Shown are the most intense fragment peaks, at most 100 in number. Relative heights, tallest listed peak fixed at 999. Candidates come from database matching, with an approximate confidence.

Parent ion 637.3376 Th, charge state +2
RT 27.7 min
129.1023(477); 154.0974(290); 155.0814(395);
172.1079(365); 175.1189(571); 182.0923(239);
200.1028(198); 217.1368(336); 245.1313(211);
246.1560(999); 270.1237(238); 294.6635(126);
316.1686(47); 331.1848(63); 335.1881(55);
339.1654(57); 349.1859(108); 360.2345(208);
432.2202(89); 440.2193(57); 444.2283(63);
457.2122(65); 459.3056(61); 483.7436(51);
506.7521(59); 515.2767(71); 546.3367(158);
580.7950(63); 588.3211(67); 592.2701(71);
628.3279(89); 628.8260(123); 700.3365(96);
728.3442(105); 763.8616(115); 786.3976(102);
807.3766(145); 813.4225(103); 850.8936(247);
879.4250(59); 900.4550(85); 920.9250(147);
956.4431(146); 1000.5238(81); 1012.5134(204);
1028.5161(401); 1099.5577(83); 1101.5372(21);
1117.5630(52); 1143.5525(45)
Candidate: IMAQIERGEAR [high]
Modifications: none; Formula: C52H92N18O17S; Precursor error: -0.2 ppm; Share of listed intensity explained: 53%; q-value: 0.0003
Peak assignments: 175.1189 y1 +R, 246.1560 y2 +A, 432.2202 y4 +GE, 588.3211 y5 +R, 294.6635 y5(2+), 515.2767 y9(2+), 580.7950 y10(2+) +M, 245.1313 b2 +IM, 316.1686 b3 +A, 444.2283 b4 +Q, 1028.5161 b9, 1099.5577 b10 +A, 700.3365 y6-NH3, 813.4225 y7-NH3, 1012.5134 y9-NH3, 1143.5525 y10-NH3, 217.1368 a2, 1000.5238 a9, 628.3279 precursor-H2O(2+), 628.8260 precursor-NH3(2+), 172.1079 int AQ-CO, 200.1028 int AQ

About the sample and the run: The sample is from Mus musculus. Recorded for this sample: material: nuclear extract; extract: GFP-trap immunoprecipitate. Proteins were cut into peptides with trypsin. The mass spectrometer used was Q Exactive HF-X, with HCD as the fragmentation method.